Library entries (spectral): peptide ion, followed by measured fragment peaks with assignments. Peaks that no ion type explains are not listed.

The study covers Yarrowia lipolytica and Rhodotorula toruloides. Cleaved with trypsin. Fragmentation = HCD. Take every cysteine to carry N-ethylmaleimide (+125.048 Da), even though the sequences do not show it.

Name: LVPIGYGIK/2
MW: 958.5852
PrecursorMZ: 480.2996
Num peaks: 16
129.101 2 y1-H2O
130.085 1 y1-NH3
147.112 3 y1
183.148 12 int(PI-CO)
185.164 34 a2
211.143 4 int(PI)
213.159 11 b2
278.114 1 int(GYG)
317.218 2 y3
374.223 100 y7²⁺
391.197 1 int(IGYG)
488.250 3 int(PIGYG)
537.303 23 y5
601.334 4 int(PIGYGI)
650.387 12 y6
747.440 66 y7
Certainty: 99%

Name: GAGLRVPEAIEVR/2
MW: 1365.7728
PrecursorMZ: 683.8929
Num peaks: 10
175.118 37 y1
274.186 100 y2
587.347 11 y5
675.380 21 parent-NH3²⁺
780.439 21 b8
813.448 40 y7
851.476 14 b9
912.514 18 y8
964.558 20 b10
1093.599 92 b11
Certainty: 99%

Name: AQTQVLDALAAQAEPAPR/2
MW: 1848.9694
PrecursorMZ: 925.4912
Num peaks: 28
183.076 14 b2-NH3
200.102 47 b2
212.101 12 int(QT-H2O)
230.112 38 int(QT)
255.145 13 y2-NH3
272.171 21 y2
283.139 16 b3-H2O
301.152 16 b3
329.181 30 int(TQV)
411.198 14 b4-H2O
429.210 13 b4
440.261 94 y4
510.267 13 b5-H2O
528.277 28 b5
569.303 20 y5
624.340 14 b6-NH3
640.343 27 y6
756.384 12 b7
768.398 34 y7
839.435 70 y8
910.474 99 y9
911.476 100 y9 13C
1023.554 57 y10
1024.560 62 y10 13C
1094.595 59 y11
1095.597 65 y11 13C
1209.623 69 y12
1322.711 78 y13
Certainty: 99%